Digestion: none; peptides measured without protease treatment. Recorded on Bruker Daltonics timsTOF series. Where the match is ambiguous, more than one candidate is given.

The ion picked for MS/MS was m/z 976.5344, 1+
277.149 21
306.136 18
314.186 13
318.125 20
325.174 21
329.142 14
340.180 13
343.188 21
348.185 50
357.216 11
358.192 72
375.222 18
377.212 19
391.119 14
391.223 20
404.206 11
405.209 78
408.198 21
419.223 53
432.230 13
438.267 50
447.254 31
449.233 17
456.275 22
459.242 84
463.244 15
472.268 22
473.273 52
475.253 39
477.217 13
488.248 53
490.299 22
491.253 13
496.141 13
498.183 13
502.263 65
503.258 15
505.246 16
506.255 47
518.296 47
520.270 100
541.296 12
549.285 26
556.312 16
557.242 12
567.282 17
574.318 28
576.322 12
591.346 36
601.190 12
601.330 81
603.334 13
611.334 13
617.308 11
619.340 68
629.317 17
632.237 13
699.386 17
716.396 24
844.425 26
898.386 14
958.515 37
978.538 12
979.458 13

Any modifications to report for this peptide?
Modifications to report: none.

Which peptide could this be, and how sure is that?
IYAAVTPEL (prob. 99%)

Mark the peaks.
ion	m/z
y(4)	459.242
b(6)-H2O	601.330
int YAAV	405.209
y(3)	358.192
b(6)	619.340
b(4)	419.223
b(3)	348.185
b(5)	518.296
prec-H2O	958.515
a(6)	591.346
b(7)	716.396
a(5)	490.299
int AAVT	343.188
b(2)	277.149
a(4)	391.223
int YAA	306.136
y(3)-H2O	340.180
y(6)-H2O	611.334

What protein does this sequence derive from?
Polyprenol dehydrogenase (DHRSX, Q8N5I4), residues 278 to 286.

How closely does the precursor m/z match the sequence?
Referenced to the computed m/z of 976.5350, the error is -0.6 ppm.